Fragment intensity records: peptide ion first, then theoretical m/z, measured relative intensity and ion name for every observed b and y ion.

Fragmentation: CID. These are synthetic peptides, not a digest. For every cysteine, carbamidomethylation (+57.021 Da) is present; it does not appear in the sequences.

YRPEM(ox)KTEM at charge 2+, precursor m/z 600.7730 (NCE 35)
273.64 1 <b4^2>
279.10 37 <y2>
320.17 626 <b2>
328.14 1 <y5^2>
347.15 6 <b5^2>
380.15 104 <y3>
392.66 1 <y6^2>
411.20 91 <b6^2>
417.22 16 <b3>
441.19 14 <y7^2>
461.73 389 <b7^2>
508.24 260 <y4>
519.24 41 <y8^2>
526.25 999 <b8^2>
546.27 461 <b4>
655.28 193 <y5>
693.30 267 <b5>
821.40 854 <b6>
881.37 455 <y7>
922.45 195 <b7>
1037.48 2 <y8>
1051.49 24 <b8>

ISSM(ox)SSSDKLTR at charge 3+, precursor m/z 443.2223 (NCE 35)
138.59 1 <y2^2>
175.12 12 <y1>
195.13 3 <y3^2>
201.12 55 <b2>
259.18 20 <y4^2>
276.17 15 <y2>
288.16 2 <b3>
316.69 2 <y5^2>
360.21 11 <y6^2>
389.25 36 <y3>
403.72 17 <y7^2>
435.19 51 <b4>
447.24 9 <y8^2>
470.21 6 <b9^2>
517.35 18 <y4>
520.76 47 <y9^2>
522.22 37 <b5>
526.75 5 <b10^2>
564.27 862 <y10^2>
577.27 12 <b11^2>
607.79 999 <y11^2>
632.37 6 <y5>
696.29 1 <b7>
719.40 4 <y6>
806.44 4 <y7>
811.31 11 <b8>
893.47 7 <y8>
939.41 2 <b9>
1040.50 1 <y9>

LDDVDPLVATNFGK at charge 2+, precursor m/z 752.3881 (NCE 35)
229.12 21 <b2>
344.15 168 <b3>
351.20 21 <y3>
425.25 22 <y8^2>
443.21 92 <b4>
465.25 65 <y4>
473.77 18 <y9^2>
531.28 29 <y10^2>
558.24 399 <b5>
566.29 172 <y5>
637.33 636 <y6>
638.33 269 <y12^2>
655.29 18 <b6>
695.85 19 <y13^2>
736.40 166 <y7>
768.38 100 <b7>
849.48 72 <y8>
867.45 417 <b8>
938.48 101 <b9>
946.54 999 <y9>
1039.53 36 <b10>
1061.56 568 <y10>
1153.57 14 <b11>
1160.63 55 <y11>
1275.66 56 <y12>
1300.64 22 <b12>
1357.66 9 <b13>
1390.68 7 <y13>

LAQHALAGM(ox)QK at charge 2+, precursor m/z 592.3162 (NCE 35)
185.13 40 <b2>
261.15 1 <b5^2>
275.17 43 <y2>
313.19 95 <b3>
317.69 8 <b6^2>
332.18 1 <y6^2>
353.21 1 <b7^2>
367.70 2 <y7^2>
381.72 1 <b8^2>
422.21 335 <y3>
436.23 464 <y8^2>
450.25 358 <b4>
455.23 16 <b9^2>
479.23 643 <y4>
500.26 292 <y9^2>
519.26 63 <b10^2>
521.28 701 <b5>
535.77 404 <y10^2>
550.27 732 <y5>
634.37 563 <b6>
663.35 935 <y6>
705.40 529 <b7>
734.39 999 <y7>
762.43 113 <b8>
871.45 826 <y8>
909.46 139 <b9>
999.50 69 <y9>
1037.52 122 <b10>
1070.54 14 <y10>

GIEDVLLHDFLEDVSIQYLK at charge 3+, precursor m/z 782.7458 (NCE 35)
260.20 51 <y2>
276.16 3 <y4^2>
300.16 22 <b3>
376.22 40 <y6^2>
415.18 16 <b4>
423.26 174 <y3>
439.24 25 <b8^2>
483.27 17 <y8^2>
514.25 48 <b5>
547.79 28 <y9^2>
551.32 201 <y4>
570.29 70 <b10^2>
604.33 72 <y10^2>
626.83 228 <b11^2>
627.33 101 <b6>
664.40 301 <y5>
677.87 94 <y11^2>
691.35 249 <b12^2>
735.38 52 <y12^2>
740.42 202 <b7>
748.87 557 <b13^2>
751.43 999 <y6>
798.40 199 <b14^2>
803.91 43 <y13^2>
841.92 278 <b15^2>
850.50 143 <y7>
860.45 39 <y14^2>
877.48 47 <b8>
898.46 70 <b16^2>
916.99 40 <y15^2>
962.49 207 <b17^2>
965.53 234 <y8>
966.53 150 <y16^2>
992.50 52 <b9>
1024.04 51 <y17^2>
1044.02 79 <b18^2>
1088.56 35 <y18^2>
1094.57 178 <y9>
1100.56 347 <b19^2>
1139.57 122 <b10>
1207.66 35 <y10>
1252.66 91 <b11>
1354.73 8 <y11>
1381.70 28 <b12>
1469.75 2 <y12>
1496.73 32 <b13>
1595.80 9 <b14>

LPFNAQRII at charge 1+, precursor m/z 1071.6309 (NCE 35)
358.21 7 <b3>
401.29 33 <y3>
472.26 43 <b4>
529.35 38 <y4>
543.29 90 <b5>
600.38 108 <y5>
671.35 88 <b6>
714.43 102 <y6>
827.45 888 <b7>
861.49 111 <y7>
940.54 372 <b8>
958.55 999 <y8>

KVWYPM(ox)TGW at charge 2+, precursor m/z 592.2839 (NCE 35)
205.10 91 <y1>
228.17 23 <b2>
262.12 46 <y2>
289.16 1 <b4^2>
337.69 3 <b5^2>
363.17 83 <y3>
411.20 2 <b6^2>
414.25 261 <b3>
461.73 5 <b7^2>
490.24 66 <b8^2>
510.20 26 <y4>
577.31 948 <b4>
607.25 999 <y5>
674.37 17 <b5>
770.32 317 <y6>
821.40 131 <b6>
922.45 100 <b7>
956.40 61 <y7>
979.47 170 <b8>
1055.47 2 <y8>

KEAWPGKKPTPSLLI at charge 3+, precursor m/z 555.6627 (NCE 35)
165.09 1 <b3^2>
245.19 72 <y2>
258.13 34 <b4^2>
258.14 34 <b2>
306.66 10 <b5^2>
329.18 14 <b3>
335.17 20 <b6^2>
358.27 7 <y3>
399.22 10 <b7^2>
434.78 4 <y8^2>
445.30 7 <y4>
463.27 29 <b8^2>
511.79 17 <b9^2>
515.26 176 <b4>
527.34 22 <y10^2>
542.35 20 <y5>
562.32 61 <b10^2>
575.86 9 <y11^2>
612.31 10 <b5>
643.40 5 <y6>
654.36 57 <b12^2>
669.34 34 <b6>
704.42 38 <y13^2>
710.90 487 <b13^2>
740.46 14 <y7>
767.44 999 <b14^2>
768.94 252 <y14^2>
797.43 16 <b7>
868.55 11 <y8>
925.53 2 <b8>
996.65 3 <y9>
1022.58 1 <b9>
1053.67 1 <y10>
1123.63 1 <b10>
1150.72 1 <y11>
1307.71 1 <b12>
1336.80 1 <y12>
1407.84 1 <y13>

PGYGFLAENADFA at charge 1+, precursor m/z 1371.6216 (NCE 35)
522.23 54 <b5>
537.23 7 <y5>
635.32 133 <b6>
666.27 10 <y6>
706.36 174 <b7>
737.31 24 <y7>
835.40 403 <b8>
850.39 26 <y8>
949.44 143 <b9>
997.46 14 <y9>
1020.48 288 <b10>
1054.48 37 <y10>
1135.51 999 <b11>
1217.55 43 <y11>
1274.57 18 <y12>
1282.57 405 <b12>

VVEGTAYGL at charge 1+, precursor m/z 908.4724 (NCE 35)
328.19 7 <b3>
352.19 38 <y3>
385.21 18 <b4>
423.22 51 <y4>
486.26 102 <b5>
524.27 40 <y5>
557.29 537 <b6>
581.29 165 <y6>
710.34 505 <y7>
720.36 999 <b7>
777.38 601 <b8>
809.40 22 <y8>

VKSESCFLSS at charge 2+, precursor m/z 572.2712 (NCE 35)
193.08 200 <y2>
228.17 58 <b2>
266.14 1 <b5^2>
306.17 33 <y3>
315.20 47 <b3>
346.16 1 <b6^2>
419.69 12 <b7^2>
444.25 102 <b4>
453.23 88 <y4>
476.23 133 <b8^2>
519.75 614 <b9^2>
522.74 11 <y9^2>
531.28 77 <b5>
613.27 69 <y5>
691.31 124 <b6>
700.30 75 <y6>
829.34 7 <y7>
838.38 172 <b7>
916.37 164 <y8>
951.46 999 <b8>
1038.49 62 <b9>
1044.47 13 <y9>

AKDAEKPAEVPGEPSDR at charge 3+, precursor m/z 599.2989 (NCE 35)
175.12 17 <y1>
200.14 36 <b2>
237.62 4 <y4^2>
258.13 4 <b5^2>
290.15 6 <y2>
315.17 22 <b3>
322.17 1 <b6^2>
377.18 10 <y3>
379.18 999 <y7^2>
386.20 23 <b4>
406.22 4 <b8^2>
428.71 63 <y8^2>
470.74 24 <b9^2>
474.23 342 <y4>
515.25 135 <b5>
520.27 656 <b10^2>
528.75 1 <y10^2>
568.80 79 <b11^2>
577.28 58 <y11^2>
603.27 17 <y5>
641.33 44 <y12^2>
643.34 44 <b6>
660.29 178 <y6>
661.83 175 <b13^2>
705.85 48 <y13^2>
710.36 4 <b14^2>
740.39 9 <b7>
741.37 137 <y14^2>
753.88 11 <b15^2>
757.35 949 <y7>
798.88 800 <y15^2>
811.39 75 <b16^2>
811.43 75 <b8>
856.42 35 <y8>
862.93 4 <y16^2>
940.47 54 <b9>
985.46 6 <y9>
1039.54 491 <b10>
1056.50 2 <y10>
1153.55 26 <y11>
1193.62 1 <b12>
1322.66 2 <b13>

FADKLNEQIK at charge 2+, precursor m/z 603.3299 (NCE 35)
219.11 123 <b2>
260.20 108 <y2>
288.16 3 <b5^2>
316.17 19 <y5^2>
334.14 175 <b3>
345.18 6 <b6^2>
388.26 125 <y3>
409.71 53 <b7^2>
436.76 436 <y7^2>
462.23 170 <b4>
473.74 120 <b8^2>
494.28 879 <y8^2>
517.30 167 <y4>
529.80 329 <y9^2>
530.28 195 <b9^2>
575.32 461 <b5>
631.34 707 <y5>
689.36 111 <b6>
744.43 999 <y6>
818.40 210 <b7>
872.52 226 <y7>
946.46 207 <b8>
987.55 269 <y8>
1058.58 35 <y9>
1059.55 280 <b9>